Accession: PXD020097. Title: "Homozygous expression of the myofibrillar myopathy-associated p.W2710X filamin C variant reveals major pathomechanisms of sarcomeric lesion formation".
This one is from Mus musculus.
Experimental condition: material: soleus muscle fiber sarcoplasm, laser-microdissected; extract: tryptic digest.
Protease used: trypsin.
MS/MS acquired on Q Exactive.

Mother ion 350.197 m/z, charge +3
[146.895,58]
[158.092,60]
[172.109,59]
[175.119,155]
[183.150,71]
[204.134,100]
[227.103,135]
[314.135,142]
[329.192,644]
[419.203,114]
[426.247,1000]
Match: VSEPPLPPGR
Probability correct: 90%
Mods: none | Molecular formula: C47H77N13O14 | Calculated mass: 1047.5713 Da | Cleavages seen: 3 of 9 | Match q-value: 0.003 | Observed mass: 1047.569 Da
Matched peaks:
- 175.119: y(1)
- 329.192: y(3)
- 426.247: y(4)
- 158.092: y(1)-NH3
- 227.103: int(EP)
- 314.135: int(SEP)